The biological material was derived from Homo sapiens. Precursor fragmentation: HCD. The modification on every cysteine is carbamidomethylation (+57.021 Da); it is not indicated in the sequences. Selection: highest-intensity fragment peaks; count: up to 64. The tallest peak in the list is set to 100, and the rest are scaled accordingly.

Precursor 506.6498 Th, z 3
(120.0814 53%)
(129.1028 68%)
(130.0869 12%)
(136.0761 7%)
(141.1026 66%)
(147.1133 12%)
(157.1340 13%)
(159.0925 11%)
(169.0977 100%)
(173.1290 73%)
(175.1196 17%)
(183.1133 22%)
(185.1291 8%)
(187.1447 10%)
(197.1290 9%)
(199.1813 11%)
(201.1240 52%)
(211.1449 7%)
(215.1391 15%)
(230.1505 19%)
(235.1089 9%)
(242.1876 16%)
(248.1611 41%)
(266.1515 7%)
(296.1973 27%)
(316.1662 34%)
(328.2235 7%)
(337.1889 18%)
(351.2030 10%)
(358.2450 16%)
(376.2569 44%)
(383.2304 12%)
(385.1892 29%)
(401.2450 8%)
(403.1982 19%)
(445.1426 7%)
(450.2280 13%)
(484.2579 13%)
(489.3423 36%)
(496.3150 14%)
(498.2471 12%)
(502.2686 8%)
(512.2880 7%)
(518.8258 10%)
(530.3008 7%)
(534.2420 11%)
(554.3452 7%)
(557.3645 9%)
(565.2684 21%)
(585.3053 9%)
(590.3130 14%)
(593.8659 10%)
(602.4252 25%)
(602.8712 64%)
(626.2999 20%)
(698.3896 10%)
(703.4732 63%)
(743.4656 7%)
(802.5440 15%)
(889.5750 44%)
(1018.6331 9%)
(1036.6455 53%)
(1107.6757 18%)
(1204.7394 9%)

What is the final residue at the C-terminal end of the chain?
Threonine (T).

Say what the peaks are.
248.1611,y2
376.2569,y3
489.3423,y4
602.4252,y5
703.4732,y6
802.5440,y7
889.5750,y8
1036.6455,y9
518.8258,y9^2
1107.6757,y10
554.3452,y10^2
1204.7394,y11
602.8712,y11^2
201.1240,b2
230.1505,y2-H2O
358.2450,y3-H2O
1018.6331,y9-H2O
593.8659,y11-H2O^2
183.1133,b2-H2O
296.1973,b3-H2O
698.3896,b7-H2O
173.1290,a2
141.1026,int. PA-CO
169.0977,int. PA
187.1447,int. TL-CO
197.1290,int. TL-H2O
211.1449,int. IP
215.1391,int. TL
235.1089,int. FS
242.1876,int. IK
316.1662,int. PAF
328.2235,int. TLI
403.1982,int. PAFS
502.2686,int. PAFSV
120.0814,immonium F

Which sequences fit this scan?
ISIPAFSVTLIKKT
ID confidence: confident, 99%

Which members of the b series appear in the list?
b2.

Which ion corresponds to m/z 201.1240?
m/z 201.1240 is labelled b2, which refers to the first 2 residues (IS), charge 1+.

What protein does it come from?
GRAM domain-containing protein 2B (GRAMD2B, Q96HH9), residues 163 to 176.

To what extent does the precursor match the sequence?
Calc. m/z 506.6482, error +3.1 ppm.